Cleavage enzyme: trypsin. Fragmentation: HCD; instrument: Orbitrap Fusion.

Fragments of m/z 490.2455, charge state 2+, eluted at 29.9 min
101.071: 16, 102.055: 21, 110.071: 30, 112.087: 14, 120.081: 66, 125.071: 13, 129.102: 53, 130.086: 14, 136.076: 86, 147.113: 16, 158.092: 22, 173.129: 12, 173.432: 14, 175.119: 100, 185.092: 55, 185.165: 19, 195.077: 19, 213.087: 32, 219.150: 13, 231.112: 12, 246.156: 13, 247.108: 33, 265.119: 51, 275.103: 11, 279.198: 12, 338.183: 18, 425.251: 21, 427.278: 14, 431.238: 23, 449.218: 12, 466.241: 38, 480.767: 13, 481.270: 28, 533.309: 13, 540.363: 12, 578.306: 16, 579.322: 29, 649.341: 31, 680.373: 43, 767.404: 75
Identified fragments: 101.07: imm Q, 112.09: imm R-NH3, 136.08: imm Y, 158.09: y1-NH3, 175.12: y1, 185.09: a2, 195.08: b2-H2O, 213.09: b2, 338.18: y2, 449.22: y3-NH3, 466.24: y3, 579.32: y4, 680.37: y5, 767.40: y6
Hits:
- DPSTLQYR [99%]
Modifications: none
Chemical formula: C42H66N12O15
Theoretical neutral mass: 978.4771 Da
Explained intensity: 49%
Bonds covered: 6 of 7
Organism: Beta vulgaris
Measured neutral mass: 978.476 Da
Order taken from the database: D1-P2